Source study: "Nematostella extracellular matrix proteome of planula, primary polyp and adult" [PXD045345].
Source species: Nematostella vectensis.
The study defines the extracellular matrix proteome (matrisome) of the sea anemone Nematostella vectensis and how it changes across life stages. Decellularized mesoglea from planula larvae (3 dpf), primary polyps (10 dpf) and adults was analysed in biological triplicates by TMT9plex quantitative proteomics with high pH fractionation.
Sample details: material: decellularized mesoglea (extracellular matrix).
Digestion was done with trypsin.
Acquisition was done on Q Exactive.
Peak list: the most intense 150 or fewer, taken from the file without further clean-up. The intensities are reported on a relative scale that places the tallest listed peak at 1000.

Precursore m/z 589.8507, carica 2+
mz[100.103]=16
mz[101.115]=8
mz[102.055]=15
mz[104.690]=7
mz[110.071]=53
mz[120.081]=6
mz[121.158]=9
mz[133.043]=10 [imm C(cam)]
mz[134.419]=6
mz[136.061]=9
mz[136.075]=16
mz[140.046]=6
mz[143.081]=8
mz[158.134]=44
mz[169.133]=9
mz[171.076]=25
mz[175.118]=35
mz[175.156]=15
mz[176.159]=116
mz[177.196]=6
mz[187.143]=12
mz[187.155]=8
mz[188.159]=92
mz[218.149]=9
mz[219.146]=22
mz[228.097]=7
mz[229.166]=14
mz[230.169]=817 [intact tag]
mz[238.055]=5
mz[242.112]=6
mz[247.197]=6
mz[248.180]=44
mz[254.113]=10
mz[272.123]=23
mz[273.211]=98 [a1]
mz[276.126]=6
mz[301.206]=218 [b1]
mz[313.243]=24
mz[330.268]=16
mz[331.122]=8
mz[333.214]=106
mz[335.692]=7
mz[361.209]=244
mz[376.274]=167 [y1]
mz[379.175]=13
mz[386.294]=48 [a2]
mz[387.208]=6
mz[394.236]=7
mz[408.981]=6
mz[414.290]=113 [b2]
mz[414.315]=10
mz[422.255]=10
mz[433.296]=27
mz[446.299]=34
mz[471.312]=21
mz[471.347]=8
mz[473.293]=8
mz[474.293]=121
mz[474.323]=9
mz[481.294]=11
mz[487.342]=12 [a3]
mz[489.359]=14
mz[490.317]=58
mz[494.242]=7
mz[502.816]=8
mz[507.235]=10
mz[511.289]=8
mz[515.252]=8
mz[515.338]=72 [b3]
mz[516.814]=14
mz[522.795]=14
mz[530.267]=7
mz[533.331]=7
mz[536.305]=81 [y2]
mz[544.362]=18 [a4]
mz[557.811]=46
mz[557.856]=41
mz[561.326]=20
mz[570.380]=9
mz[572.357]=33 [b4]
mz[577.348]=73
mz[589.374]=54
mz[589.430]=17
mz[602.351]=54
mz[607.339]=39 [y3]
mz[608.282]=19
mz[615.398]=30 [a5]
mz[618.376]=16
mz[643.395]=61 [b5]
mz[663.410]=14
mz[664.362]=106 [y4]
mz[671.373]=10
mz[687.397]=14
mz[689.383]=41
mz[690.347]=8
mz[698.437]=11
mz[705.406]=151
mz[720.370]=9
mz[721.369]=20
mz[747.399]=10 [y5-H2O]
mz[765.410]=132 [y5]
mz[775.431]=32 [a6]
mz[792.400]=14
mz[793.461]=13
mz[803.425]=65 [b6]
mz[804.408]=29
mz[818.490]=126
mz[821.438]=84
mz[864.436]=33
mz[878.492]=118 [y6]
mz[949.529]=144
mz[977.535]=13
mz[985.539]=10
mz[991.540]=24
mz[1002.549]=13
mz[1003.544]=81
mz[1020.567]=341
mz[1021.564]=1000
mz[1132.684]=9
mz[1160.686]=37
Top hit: [TMT6plex]-ALTGAC[Carbamidomethyl]K[TMT6plex]
Conf.: 99%
Close rivals: nothing close
Calculated mass: 1177.6895 Da | Mass error: -2.2 ppm | Matched intensity: 36% | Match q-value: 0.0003 | Protein match: Uncharacterized protein (NEMVEDRAFT_v1g240898, A7RV51)